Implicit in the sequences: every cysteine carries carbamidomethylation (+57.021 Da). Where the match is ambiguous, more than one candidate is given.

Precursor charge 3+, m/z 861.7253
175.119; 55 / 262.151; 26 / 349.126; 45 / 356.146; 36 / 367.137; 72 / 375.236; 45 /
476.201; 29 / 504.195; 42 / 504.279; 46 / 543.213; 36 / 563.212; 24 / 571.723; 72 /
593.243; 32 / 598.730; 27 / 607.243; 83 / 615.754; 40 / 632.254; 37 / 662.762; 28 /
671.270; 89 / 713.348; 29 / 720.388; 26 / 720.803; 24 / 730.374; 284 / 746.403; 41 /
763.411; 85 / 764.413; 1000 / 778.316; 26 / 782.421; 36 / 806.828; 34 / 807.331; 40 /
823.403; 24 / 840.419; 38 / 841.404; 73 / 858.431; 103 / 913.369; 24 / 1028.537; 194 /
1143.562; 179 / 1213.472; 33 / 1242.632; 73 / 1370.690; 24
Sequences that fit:
1. DNHHQGSHGDGAQVN[+0.9840]GIQPEEISR, confident
Modified residues: deamidation on N15
Molecular formula: C104H159N37O41
Monoisotopic mass: 2582.1494 Da
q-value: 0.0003
Source protein: General vesicular transport factor p115 (Uso1, Q9Z1Z0)
Protein positions: 711-734
Species: Mus musculus
Observed mass: 2582.154 Da
Residues whose order the peaks leave open: D1-H3, G6-H8, G9-D10, P19-E20
Assigned peaks:
y6	730.374
y9	1028.537
y10	1143.562
y7	858.431
b13++	671.270
b12++	607.243
y11	1242.632
y7-NH3	841.404
b11++	571.723
b3	367.137
y1	175.119
y4	504.279
b3-H2O	349.126
y3	375.236
b4	504.195
b16++ 13C	807.331
y7-H2O	840.419
b5	632.254
int(PEE)	356.146
b10++	543.213
b16++	806.828
b12	1213.472
a4	476.201
y6-NH3	713.348
b13-NH3++	662.762
b12-NH3++	598.730
y2	262.151
b15++	778.316
b11-NH3++	563.212
y12	1370.690
b14++	720.803
b8	913.369

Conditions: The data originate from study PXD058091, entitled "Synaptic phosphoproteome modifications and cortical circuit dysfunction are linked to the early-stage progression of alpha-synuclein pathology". The sample is from Mus musculus. Sample details: strain: C57; material: sensorimotor cortex homogenate; treatment: alpha-synuclein preformed fibrils; time: 3 months post-injection; extract: phosphopeptide enrichment (PolyMAC). For digestion, trypsin was used. The mass spectrometer used was Orbitrap Fusion Lumos, with HCD as the fragmentation method.